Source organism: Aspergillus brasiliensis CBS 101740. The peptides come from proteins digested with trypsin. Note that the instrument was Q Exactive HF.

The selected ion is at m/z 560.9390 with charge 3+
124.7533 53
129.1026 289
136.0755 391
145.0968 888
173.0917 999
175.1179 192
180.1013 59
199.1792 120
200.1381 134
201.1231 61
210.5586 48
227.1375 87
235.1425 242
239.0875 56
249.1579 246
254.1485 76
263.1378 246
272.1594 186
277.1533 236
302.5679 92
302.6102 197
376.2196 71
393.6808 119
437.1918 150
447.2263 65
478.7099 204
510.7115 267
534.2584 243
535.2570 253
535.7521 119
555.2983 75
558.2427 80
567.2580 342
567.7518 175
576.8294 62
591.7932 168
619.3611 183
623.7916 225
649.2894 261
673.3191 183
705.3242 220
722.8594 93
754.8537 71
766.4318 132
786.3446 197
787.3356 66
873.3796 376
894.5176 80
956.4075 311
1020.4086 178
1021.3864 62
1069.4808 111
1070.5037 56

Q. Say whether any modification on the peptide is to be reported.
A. Yes. Mods: oxidation on M7.

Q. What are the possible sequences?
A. TAVYLIM(ox)SHDSSQGR (secure)

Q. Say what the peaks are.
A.
175.1179: y1
447.2263: y4
534.2584: y5
649.2894: y6
786.3446: y7
393.6808: y7(2+)
873.3796: y8
437.1918: y8(2+)
1020.4086: y9
510.7115: y9(2+)
567.2580: y10(2+)
623.7916: y11(2+)
705.3242: y12(2+)
754.8537: y13(2+)
173.0917: b2
272.1594: b3
956.4075: y9-CH4SO
478.7099: y9-CH4SO(2+)
558.2427: y10-H2O(2+)
591.7932: y11-CH4SO(2+)
722.8594: y13-CH4SO(2+)
254.1485: b3-H2O
145.0968: a2
235.1425: internal VY-CO
249.1579: internal YL-CO
263.1378: internal VY
277.1533: internal YL
376.2196: internal VYL
136.0755: Imm-Y

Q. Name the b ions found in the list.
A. b2 and b3.

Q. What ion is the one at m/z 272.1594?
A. m/z: 272.1594 | Ion: b3 | Description: the first 3 residues (TAV), charge 1+

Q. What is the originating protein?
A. Cholesterol oxidase (ASPBRDRAFT_204420, A0A1L9URA2), residues 532 to 546.